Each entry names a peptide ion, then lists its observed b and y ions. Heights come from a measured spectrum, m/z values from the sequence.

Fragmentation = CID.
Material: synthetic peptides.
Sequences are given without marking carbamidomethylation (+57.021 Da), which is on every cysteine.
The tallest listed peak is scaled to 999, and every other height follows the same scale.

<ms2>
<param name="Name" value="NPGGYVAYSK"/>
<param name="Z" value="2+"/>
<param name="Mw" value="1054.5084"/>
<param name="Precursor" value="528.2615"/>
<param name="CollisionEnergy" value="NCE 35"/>
<moz>212.103 234.145 269.124 326.146 365.692 394.203 397.208 422.714 468.245 471.240 489.209 567.314 588.278 659.315 730.377 787.398 822.378 844.420 909.410</moz>
<rel_int>110 100 40 20 20 20 110 50 370 999 100 210 80 70 90 240 30 290 10</rel_int>
<annotation>"b2" "y2" "b3" "b4" "y6++" "y7++" "y3" "y8++" "y4" "y9++" "b5" "y5" "b6" "b7" "y6" "y7" "b8" "y8" "b9"</annotation>
</ms2>

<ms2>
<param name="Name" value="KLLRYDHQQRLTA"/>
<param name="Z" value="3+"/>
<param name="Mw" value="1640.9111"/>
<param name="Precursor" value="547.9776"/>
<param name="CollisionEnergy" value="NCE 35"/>
<moz>191.103 358.706 395.235 427.236 460.288 463.764 484.749 511.371 527.793 566.281 588.346 591.823 644.331 669.873 700.873 716.405 726.415 757.415 776.939 789.462 853.464 926.521</moz>
<rel_int>21 42 191 266 53 191 74 21 213 11 213 42 53 53 351 234 53 999 21 159 234 64</rel_int>
<annotation>"y2" "y6++" "b6++" "y7++" "y4" "b7++" "y8++" "b4" "b8++" "y9++" "y5" "b9++" "y10++" "b10++" "y11++" "y6" "b11++" "y12++" "b12++" "b6" "y7" "b7"</annotation>
</ms2>

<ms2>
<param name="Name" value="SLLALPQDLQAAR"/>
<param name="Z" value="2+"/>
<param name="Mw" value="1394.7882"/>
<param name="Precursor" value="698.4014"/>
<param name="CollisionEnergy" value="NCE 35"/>
<moz>314.207 317.193 385.245 445.252 449.741 498.329 506.283 558.336 598.343 673.363 801.421 898.474 951.551 1011.558 1079.609 1082.595 1221.684</moz>
<rel_int>50 10 130 20 50 240 40 10 50 20 10 999 20 100 10 50 20</rel_int>
<annotation>"b3" "y3" "b4" "y4" "y8++" "b5" "y9++" "y5" "y11++" "y6" "y7" "y8" "b9" "y9" "b10" "y10" "b12"</annotation>
</ms2>

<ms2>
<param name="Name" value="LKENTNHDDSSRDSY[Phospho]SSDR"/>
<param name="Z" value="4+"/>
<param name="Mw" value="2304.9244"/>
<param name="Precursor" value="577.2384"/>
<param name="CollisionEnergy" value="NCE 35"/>
<moz>175.119 242.186 371.229 419.214 464.210 466.552 476.728 485.272 504.894 533.203 534.241 536.197 607.894 614.915 620.236 621.273 643.925 645.908 672.936 677.749 688.922 699.324 700.362 707.240 711.278 731.621 735.262 756.837 794.272 803.792 909.299 911.337</moz>
<rel_int>30 50 30 50 20 10 80 10 40 20 70 120 40 10 180 20 10 140 20 370 999 40 30 10 130 230 280 10 40 40 10 20</rel_int>
<annotation>"y1" "b2" "b3" "b7++" "y4" "b12+++" "b8++" "b4" "b13+++" "y8++" "b9++" "y13+++" "y15+++" "b15+++" "y10++" "b11++" "b16+++" "y16+++" "b17+++" "y11++" "y17+++" "b12++" "b6" "y5" "b18+++" "y18+++" "y12++" "b13++" "y6" "y13++" "y7" "y15++"</annotation>
</ms2>